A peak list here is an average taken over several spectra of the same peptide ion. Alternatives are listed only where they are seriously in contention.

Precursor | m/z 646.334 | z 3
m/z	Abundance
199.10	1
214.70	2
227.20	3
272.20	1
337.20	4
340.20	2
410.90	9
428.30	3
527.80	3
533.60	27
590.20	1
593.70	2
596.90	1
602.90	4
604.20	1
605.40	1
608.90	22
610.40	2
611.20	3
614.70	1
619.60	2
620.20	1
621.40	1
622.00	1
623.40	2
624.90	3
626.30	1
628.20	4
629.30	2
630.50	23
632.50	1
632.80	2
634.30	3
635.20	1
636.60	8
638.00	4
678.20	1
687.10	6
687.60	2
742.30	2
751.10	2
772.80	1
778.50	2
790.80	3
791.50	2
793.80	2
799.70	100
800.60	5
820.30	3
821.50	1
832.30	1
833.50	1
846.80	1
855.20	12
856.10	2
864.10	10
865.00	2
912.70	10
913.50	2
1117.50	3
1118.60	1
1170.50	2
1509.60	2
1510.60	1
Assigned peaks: y3 at 428.30, y3^2+ at 214.70, y6 at 820.30, y6^2+ at 410.90, y10^2+ at 630.50, y11^2+ at 687.10, y13^2+ at 799.70, y13^3+ at 533.60, y14^2+ at 864.10, y15^2+ at 912.70, y15^3+ at 608.90, b3 at 340.20, b10 at 1117.50, y14-H2O^2+ or y14-NH3^2+ at 855.20, b10 M+1 at 1118.60
Rank 1: IPEPQLPNIDYNDRPR, probability 99%
Molecular formula: C85H133N25O27 | Calculated mass: 1935.9803 Da | Explained intensity: 70% | Cleavages seen: 7 of 15 | From protein: Uncharacterized RNA-binding protein C4F6.14 (SPBC4F6.14, O74400) | Location: 582-597 | Species: Schizosaccharomyces pombe

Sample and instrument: Sample from Schizosaccharomyces pombe. These are CID spectra. Low-resolution MS/MS; allow 0.5 m/z on fragment masses.